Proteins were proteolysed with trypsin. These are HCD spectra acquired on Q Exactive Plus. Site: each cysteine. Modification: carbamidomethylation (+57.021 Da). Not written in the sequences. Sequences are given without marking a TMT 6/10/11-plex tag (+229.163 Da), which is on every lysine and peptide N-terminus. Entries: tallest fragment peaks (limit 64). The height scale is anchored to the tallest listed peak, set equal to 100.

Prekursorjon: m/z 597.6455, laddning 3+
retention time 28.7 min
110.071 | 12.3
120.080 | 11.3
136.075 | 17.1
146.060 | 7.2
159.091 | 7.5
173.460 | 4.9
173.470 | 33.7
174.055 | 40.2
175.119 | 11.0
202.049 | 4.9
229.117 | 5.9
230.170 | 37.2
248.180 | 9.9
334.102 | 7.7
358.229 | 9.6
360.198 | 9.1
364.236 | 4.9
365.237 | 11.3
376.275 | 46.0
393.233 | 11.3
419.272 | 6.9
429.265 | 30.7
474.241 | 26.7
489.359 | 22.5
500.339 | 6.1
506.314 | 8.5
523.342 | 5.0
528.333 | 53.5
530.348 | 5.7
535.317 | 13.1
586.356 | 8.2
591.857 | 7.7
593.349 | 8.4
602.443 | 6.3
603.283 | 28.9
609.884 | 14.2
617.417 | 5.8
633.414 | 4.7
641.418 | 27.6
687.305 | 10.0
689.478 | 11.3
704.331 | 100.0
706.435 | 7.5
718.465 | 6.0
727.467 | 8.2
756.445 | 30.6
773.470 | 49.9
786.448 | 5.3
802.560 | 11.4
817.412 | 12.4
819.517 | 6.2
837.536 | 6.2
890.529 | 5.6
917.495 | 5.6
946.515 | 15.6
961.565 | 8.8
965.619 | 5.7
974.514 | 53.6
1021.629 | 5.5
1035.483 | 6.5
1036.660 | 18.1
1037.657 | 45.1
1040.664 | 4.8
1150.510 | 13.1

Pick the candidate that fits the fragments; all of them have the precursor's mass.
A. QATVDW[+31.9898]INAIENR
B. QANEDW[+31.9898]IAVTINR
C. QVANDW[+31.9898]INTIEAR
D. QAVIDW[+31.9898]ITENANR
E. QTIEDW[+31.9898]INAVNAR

D

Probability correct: 90%
Marked peaks: 159.091 (W immonium) | 175.119 (y1+) | 229.117 (internal ID) | 230.170 (intact tag) | 334.102 (internal DW[+31.9898]) | 358.229 (b1+) | 360.198 (y3+) | 429.265 (b2+) | 474.241 (y4+) | 500.339 (a3+) | 528.333 (b3+) | 603.283 (y5+) | 641.418 (b4+) | 687.305 (y6-NH3+) | 704.331 (y6+) | 756.445 (b5+) | 817.412 (y7+) | 946.515 (a6+) | 974.514 (b6+) | 1035.483 (y8+) | 1150.510 (y9+)